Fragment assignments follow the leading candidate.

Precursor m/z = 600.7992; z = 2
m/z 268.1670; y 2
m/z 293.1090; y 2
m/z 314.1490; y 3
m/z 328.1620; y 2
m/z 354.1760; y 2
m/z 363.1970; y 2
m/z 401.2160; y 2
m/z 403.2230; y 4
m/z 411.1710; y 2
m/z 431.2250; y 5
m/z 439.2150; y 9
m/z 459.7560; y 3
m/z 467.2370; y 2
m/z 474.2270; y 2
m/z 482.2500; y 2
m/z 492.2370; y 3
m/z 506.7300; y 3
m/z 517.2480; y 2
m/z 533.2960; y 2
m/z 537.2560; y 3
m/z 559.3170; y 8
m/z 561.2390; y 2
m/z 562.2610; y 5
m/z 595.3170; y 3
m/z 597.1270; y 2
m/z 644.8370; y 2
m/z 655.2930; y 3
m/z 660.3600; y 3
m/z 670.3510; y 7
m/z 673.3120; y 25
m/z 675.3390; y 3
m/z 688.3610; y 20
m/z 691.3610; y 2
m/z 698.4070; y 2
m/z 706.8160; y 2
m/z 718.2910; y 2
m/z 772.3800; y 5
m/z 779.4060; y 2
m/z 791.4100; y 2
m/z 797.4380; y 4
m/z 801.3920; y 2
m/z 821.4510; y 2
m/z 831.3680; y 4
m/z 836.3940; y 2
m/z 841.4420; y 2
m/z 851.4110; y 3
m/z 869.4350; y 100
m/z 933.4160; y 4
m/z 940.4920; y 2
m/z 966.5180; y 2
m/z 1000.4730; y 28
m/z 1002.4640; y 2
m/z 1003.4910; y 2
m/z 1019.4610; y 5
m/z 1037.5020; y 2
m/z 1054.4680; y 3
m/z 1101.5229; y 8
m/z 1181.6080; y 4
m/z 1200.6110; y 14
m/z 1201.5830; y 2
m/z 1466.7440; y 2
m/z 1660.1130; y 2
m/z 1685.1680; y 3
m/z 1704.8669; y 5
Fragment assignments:
439.22	y_3
673.31	y_5
772.38	y_6
869.44	y_7
1000.47	y_8
1101.52	y_9
293.11	y_2-H2O
314.15	b_3-H2O
268.17	internal PVA
328.16	internal MPV
363.20	internal AYK
431.23	internal PVAY
492.24	internal AYKE
559.32	internal PVAYK
688.36	internal PVAYKE
Interpretation: VTMPVAYKEY
Reliability: high
Formula: C56H85N11O16S; Error: -4.8 ppm; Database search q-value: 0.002; Protein: Protein-glutamine gamma-glutamyltransferase K (TGM1, P22735); Taxon: Homo sapiens; Measured neutral mass: 1199.584 Da; Residues whose order the peaks leave open: A6-Y7, K8-Y10

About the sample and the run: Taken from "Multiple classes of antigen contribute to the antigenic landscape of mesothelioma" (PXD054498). This sample is of Homo sapiens origin. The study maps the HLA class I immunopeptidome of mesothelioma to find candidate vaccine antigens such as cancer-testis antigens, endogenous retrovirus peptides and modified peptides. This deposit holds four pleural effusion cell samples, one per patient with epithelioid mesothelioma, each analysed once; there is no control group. Experimental condition: material: pleural effusion cells; clinical group: epithelioid malignant pleural mesothelioma; extract: HLA class I peptides (W6/32 immunoprecipitation). The peptides were analyzed without enzymatic digestion. Source instrument: Bruker Daltonics timsTOF series.